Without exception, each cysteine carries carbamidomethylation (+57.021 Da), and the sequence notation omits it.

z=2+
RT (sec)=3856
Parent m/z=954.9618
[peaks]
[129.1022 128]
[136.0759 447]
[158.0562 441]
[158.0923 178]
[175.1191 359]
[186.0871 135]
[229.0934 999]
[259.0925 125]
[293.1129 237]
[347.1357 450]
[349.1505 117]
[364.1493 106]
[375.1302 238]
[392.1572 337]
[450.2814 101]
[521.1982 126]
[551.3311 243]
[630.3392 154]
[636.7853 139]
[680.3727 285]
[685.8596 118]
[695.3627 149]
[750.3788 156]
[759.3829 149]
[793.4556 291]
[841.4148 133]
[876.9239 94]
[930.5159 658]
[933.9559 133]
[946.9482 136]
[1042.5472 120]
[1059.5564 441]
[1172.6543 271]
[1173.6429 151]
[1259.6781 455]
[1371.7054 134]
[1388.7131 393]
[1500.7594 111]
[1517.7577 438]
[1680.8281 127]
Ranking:
* (carb)-NAYEESLEHLETFKR | 0.99
PTMs: carbamylation on the N-terminus
Formula: C83H125N23O29
Calculated monoisotopic mass: 1907.9014 Da
Explained intensity: 80%
Bond coverage: 13 of 14
Measured neutral mass: 1907.909 Da
Peak labels: 175.1191: y1 | 450.2814: y3 | 551.3311: y4 | 680.3727: y5 | 793.4556: y6 | 930.5159: y7 | 1059.5564: y8 | 1172.6543: y9 | 1259.6781: y10 | 630.3392: y10(2+) | 1388.7131: y11 | 1517.7577: y12 | 759.3829: y12(2+) | 1680.8281: y13 | 158.0562: b1 | 229.0934: b2 | 392.1572: b3 | 521.1982: b4 | 158.0923: y1-17 | 1371.7054: y11-17 | 685.8596: y11-18(2+) | 750.3788: y12-18(2+) | 375.1302: b3-17 | 259.0925: EE internal | 293.1129: YE internal | 364.1493: AYE internal | 136.0759: imm(Y)

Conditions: Biological source: Homo sapiens. Experimental condition: clinical group: histologically normal; time: adult; material: heart; extract: basic reversed-phase peptide fractionation; method: basic reversed-phase fractionation, LTQ Orbitrap Elite; fraction: 13. Enzyme: trypsin. How were the ions fragmented? By HCD.